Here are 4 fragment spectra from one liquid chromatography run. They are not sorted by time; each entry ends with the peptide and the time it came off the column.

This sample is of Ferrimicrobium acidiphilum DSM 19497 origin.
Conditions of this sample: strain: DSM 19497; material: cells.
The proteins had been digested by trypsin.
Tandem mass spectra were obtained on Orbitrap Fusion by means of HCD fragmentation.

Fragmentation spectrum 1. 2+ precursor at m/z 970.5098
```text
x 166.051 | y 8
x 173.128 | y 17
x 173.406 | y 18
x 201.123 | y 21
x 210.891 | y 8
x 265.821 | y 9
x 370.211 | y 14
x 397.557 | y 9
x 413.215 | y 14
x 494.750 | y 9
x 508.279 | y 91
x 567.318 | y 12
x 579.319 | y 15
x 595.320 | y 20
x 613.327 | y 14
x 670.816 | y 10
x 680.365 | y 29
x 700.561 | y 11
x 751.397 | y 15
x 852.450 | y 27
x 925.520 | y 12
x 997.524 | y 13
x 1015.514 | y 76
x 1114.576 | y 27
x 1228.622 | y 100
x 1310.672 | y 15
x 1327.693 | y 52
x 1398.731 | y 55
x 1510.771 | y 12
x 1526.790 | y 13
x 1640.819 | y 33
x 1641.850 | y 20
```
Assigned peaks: 508.279: y4; 579.319: y5 +A; 680.365: y6 +T; 751.397: y7 +A; 852.450: y8 +T; 1015.514: y9 +Y; 1114.576: y10 +V; 1228.622: y11 +N; 1327.693: y12 +V; 1398.731: y13 +A; 1526.790: y14 +Q; 1640.819: y16 +GG; 201.123: b2 +SI; 613.327: b7; 925.520: b10 +VNV; 1310.672: y12-NH3; 595.320: b7-H2O; 173.128: a2; 413.215: int QAVN
Interpretation: SIVGGQAVNVYTATAPYTK (99%)
Retention time: 31.8 min

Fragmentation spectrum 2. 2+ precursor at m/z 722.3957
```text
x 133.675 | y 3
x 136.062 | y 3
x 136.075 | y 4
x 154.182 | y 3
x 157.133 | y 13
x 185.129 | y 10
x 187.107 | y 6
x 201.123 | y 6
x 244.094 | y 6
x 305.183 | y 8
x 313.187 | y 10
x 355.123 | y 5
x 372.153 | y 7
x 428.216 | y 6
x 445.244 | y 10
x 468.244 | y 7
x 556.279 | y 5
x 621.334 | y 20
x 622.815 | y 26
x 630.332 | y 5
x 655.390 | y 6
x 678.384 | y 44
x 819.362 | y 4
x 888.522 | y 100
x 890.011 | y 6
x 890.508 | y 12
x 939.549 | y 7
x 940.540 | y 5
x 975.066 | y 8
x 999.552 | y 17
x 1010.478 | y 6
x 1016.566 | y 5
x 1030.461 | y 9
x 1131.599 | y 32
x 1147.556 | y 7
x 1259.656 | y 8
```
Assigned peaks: 305.183: y3 +ASK; 468.244: y4 +Y; 678.384: y6 +PL; 888.522: y8 +PL; 1016.566: y9 +Q; 1131.599: y10 +D; 1259.656: y11 +Q; 630.332: y11++; 185.129: b2 +AL; 313.187: b3 +Q; 428.216: b4 +D; 556.279: b5 +Q; 999.552: y9-NH3; 621.334: y11-H2O++; 157.133: a2; 244.094: int QD; 372.153: int QDQ; 445.244: int PLYA; 136.075: Imm-Y
Interpretation: ALQDQPLPLYASK (99%)
Retention time: 30.6 min

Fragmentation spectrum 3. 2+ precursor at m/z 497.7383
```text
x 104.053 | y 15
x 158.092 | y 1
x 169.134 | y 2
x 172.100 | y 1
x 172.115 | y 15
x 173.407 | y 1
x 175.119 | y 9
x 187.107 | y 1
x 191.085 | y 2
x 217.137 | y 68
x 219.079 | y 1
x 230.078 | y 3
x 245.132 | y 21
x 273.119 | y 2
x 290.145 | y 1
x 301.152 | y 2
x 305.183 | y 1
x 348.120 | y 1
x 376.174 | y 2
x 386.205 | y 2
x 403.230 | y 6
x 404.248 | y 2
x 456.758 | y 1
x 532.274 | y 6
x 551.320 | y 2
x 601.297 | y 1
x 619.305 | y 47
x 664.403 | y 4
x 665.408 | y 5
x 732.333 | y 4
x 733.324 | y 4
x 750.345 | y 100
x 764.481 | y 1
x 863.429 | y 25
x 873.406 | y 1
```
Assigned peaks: 175.119: y1 +R; 290.145: y2 +N(+0.98); 403.230: y3 +L; 532.274: y4 +E; 619.305: y5 +S; 750.345: y6 +M; 863.429: y7 +L; 245.132: b2 +ML; 376.174: b3 +M; 158.092: y1-NH3; 273.119: y2-NH3; 386.205: y3-NH3; 601.297: y5-H2O; 301.152: y5-H2O++; 732.333: y6-H2O; 733.324: y6-NH3; 217.137: a2; 191.085: int MS-CO; 219.079: int MS; 348.120: int MSE; 104.053: Imm-M
Interpretation: MLMSELN(+0.98)R (99%)
Retention time: 28.4 min

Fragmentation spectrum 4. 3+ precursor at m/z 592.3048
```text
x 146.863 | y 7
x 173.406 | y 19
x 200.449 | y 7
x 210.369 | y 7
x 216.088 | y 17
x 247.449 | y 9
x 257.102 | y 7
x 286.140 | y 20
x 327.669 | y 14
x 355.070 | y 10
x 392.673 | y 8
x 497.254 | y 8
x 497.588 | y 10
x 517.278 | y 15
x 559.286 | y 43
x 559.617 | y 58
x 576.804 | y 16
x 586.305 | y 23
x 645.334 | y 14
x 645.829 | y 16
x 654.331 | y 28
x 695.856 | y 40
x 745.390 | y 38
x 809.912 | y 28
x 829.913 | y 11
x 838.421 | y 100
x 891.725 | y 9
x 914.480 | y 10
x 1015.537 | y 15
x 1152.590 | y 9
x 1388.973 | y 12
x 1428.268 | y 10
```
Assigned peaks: 517.278: y4; 654.331: y5 +H; 327.669: y5++; 914.480: y7 +FI; 1015.537: y8 +T; 1152.590: y9 +H; 576.804: y9++; 645.334: y10++ +H; 695.856: y11++ +T; 745.390: y12++ +V; 809.912: y13++ +E; 838.421: y14++ +G; 559.286: y14+++; 286.140: b3 +VGE; 829.913: y14-NH3++; 586.305: p-H2O+++; 559.617: y14+++ M+1
Interpretation: VGEVTHHTFIHENVR (99%)
Retention time: 19.9 min